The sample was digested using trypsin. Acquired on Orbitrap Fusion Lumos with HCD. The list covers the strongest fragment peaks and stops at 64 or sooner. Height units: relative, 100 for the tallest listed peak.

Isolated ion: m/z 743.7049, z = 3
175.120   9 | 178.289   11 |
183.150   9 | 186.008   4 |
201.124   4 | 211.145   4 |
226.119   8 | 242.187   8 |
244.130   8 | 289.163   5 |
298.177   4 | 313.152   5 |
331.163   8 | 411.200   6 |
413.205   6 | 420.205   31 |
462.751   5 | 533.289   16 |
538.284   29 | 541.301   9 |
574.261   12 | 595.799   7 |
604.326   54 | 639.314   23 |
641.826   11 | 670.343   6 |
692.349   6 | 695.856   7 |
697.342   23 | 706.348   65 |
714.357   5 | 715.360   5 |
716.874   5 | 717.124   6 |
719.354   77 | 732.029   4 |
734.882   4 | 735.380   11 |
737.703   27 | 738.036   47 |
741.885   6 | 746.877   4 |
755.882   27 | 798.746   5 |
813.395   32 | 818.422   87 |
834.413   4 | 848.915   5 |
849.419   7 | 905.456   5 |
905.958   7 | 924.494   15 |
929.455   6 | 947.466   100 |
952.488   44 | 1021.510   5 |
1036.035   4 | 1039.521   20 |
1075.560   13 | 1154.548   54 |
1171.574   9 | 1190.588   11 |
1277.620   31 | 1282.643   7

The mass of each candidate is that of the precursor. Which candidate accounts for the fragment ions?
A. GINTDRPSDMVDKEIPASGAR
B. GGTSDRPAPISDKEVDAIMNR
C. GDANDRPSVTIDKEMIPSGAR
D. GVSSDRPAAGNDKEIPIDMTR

Candidate B. For the b and y ions, the match counts are 1 for A, 26 for B, 2 for C and 3 for D.

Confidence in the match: secure
Ions assigned: 175.12 (y1), 289.16 (y2), 420.21 (y3), 533.29 (y4), 604.33 (y5), 719.35 (y6), 818.42 (y7), 947.47 (y8), 1075.56 (y9), 538.28 (y9++), 1190.59 (y10), 595.80 (y10++), 1277.62 (y11), 639.31 (y11++), 695.86 (y12++), 574.26 (b6), 952.49 (b10), 1039.52 (b11), 1154.55 (b12), 1282.64 (b13), 641.83 (b13++), 706.35 (b14++), 755.88 (b15++), 813.40 (b16++), 848.92 (b17++), 905.46 (b18++), 929.46 (y8-H2O), 735.38 (y13-H2O++), 411.20 (b9-H2O++), 1021.51 (b11-H2O), 697.34 (b14-H2O++), 746.88 (b15-H2O++), 924.49 (a10), 737.70 (precursor-H2O+++), 738.04 (precursor-NH3+++), 183.15 (internal-PI-CO), 201.12 (internal-IS), 211.15 (internal-PI), 244.13 (internal-DK), 298.18 (internal-PIS), 313.15 (internal-SDK-H2O), 331.16 (internal-SDK), 413.21 (internal-PISD), 541.30 (internal-PISDK), 670.34 (internal-PISDKE), 849.42 (b17++ isotope), 905.96 (b18++ isotope)